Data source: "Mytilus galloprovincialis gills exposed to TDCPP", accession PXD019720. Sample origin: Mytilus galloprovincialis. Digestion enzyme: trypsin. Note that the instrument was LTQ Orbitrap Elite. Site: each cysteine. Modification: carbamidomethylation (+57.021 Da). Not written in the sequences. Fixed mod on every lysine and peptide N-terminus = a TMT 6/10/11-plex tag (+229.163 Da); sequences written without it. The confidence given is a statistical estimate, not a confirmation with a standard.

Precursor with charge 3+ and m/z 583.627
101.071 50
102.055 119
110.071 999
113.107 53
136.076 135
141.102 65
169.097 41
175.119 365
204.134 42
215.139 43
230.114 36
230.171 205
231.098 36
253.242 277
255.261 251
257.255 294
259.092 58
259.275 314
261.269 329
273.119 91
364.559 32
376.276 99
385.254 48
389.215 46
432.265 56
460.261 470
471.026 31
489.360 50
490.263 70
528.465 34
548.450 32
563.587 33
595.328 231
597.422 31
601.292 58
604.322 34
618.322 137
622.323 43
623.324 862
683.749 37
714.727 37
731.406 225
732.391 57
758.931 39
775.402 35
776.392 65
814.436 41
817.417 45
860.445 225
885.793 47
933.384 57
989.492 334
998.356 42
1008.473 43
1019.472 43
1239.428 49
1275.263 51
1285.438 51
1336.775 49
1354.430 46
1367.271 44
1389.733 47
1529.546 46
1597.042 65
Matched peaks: 101.071 is immonium Q, 102.055 is immonium E, 110.071 is immonium H, 136.076 is immonium Y, 175.119 is y1, 230.114 is internal QT, 230.171 is intact tag, 231.098 is internal EE-28, 259.092 is internal EE, 273.119 is y2-17, 389.215 is y3, 432.265 is a2, 460.261 is b2, 490.263 is y4, 595.328 is a3, 601.292 is y5-17, 618.322 is y5, 623.324 is b3, 731.406 is y6, 860.445 is y7, 989.492 is y8
ID: TEYHEEIQTVDR 0.99
Mods: only the fixed ones
Molecular formula: C72[13C]4H118N19[15N]O27
Calculated mass: 1747.8580 Da
Intensity explained: 60%
Bonds covered: 9 of 11
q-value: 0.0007
Source protein: Uncharacterized protein (MGAL_10B018132, A0A8B6GAU2)
Position in protein: 376-387
Neutral mass: 1747.859 Da
Stretches of unproven order: T1-E2, V10-D11